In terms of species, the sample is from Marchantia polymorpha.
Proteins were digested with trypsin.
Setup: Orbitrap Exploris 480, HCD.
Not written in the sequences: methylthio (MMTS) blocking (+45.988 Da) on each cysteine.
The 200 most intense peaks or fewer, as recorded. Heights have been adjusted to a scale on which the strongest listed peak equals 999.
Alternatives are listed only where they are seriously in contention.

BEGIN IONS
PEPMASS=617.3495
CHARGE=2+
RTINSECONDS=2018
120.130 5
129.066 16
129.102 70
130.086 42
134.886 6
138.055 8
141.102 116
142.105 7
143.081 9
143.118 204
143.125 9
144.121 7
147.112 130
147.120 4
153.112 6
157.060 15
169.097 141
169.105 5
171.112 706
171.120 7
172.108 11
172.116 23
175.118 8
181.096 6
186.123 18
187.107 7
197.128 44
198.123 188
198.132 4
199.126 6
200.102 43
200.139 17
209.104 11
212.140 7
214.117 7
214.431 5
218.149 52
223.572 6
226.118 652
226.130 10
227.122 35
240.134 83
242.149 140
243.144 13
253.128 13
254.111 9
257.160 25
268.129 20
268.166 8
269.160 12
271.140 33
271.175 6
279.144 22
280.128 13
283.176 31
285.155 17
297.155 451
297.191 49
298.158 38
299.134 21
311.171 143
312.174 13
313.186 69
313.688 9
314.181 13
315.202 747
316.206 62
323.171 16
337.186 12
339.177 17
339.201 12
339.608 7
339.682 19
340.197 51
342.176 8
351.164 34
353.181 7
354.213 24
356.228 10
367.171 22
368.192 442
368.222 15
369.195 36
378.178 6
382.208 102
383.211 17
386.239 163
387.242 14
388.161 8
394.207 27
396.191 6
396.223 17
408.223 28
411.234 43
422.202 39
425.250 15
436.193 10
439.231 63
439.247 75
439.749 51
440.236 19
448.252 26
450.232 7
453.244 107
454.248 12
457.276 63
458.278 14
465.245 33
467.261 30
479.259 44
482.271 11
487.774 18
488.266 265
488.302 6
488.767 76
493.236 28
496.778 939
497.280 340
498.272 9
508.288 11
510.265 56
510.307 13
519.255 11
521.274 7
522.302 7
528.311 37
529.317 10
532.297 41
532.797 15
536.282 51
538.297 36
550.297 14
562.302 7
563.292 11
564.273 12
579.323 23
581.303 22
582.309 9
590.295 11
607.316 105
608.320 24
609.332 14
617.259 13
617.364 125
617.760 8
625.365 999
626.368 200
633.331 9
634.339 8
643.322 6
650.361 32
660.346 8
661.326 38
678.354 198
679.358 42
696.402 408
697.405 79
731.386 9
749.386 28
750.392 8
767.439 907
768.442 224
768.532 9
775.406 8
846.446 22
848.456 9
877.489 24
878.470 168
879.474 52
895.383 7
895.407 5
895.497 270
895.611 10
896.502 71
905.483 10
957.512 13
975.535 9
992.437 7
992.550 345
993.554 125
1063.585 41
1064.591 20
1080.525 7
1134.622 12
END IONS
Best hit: VAAPQAAPAAAPAK, probability 0.99
Chemical formula: C55H92N16O16
Calculated mass: 1232.6877 Da
Intensity explained: 82%
Neutral mass: 1232.684 Da
Order taken from the database: none
Peaks accounted for: y1-18 (129.102); y1-17 (130.086); internal AP-28 (141.102); internal AP-28 M+1 (142.105); internal AA (143.081); a2 (143.118); a2 M+1 (144.121); y1 (147.112); internal AP (169.097); b2 (171.112); internal QA-28 (172.108); b2 M+1 (172.116); internal PQ-28 (198.123); internal PQ-28 M+1 (199.126); internal QA (200.102); y2-18 (200.139); internal AAA (214.117); y2 (218.149); internal PQ (226.118); internal PQ M+1 (227.122); internal AAP (240.134); b3 (242.149); internal QAA (271.140); internal APQ (297.155); y3-18 (297.191); internal APQ M+1 (298.158); internal AAPA (311.171); internal AAPA M+1 (312.174); y7^2+ (313.186); y7^2+ M+1 (313.688); y3 (315.202); y3 M+1 (316.206); b4 (339.201); internal AAPQ (368.192); internal AAPQ M+1 (369.195); y4 (386.239); y4 M+1 (387.242); internal PAAAP (408.223); y10^2+ (448.252); b5-17 (450.232); y5 (457.276); y5 M+1 (458.278); internal PQAAP (465.245); b5 (467.261); internal PAAAPA (479.259); y11-17^2+ (488.266); y11-17^2+ M+1 (488.767); y11^2+ (496.778); y11^2+ M+1 (497.280); b6-17 (521.274); y6 (528.311); y6 M+1 (529.317); y12^2+ (532.297); y12^2+ M+1 (532.797); internal PQAAPA (536.282); b6 (538.297); b7 (609.332); y7 (625.365); y7 M+1 (626.368); y8 (696.402); y8 M+1 (697.405); y9 (767.439); y9 M+1 (768.442); b10 (848.456); y10-17 (878.470); y10-17 M+1 (879.474); y10 (895.497); y10 M+1 (896.502); y11 (992.550); y11 M+1 (993.554); y12 (1063.585); y12 M+1 (1064.591); y13 (1134.622)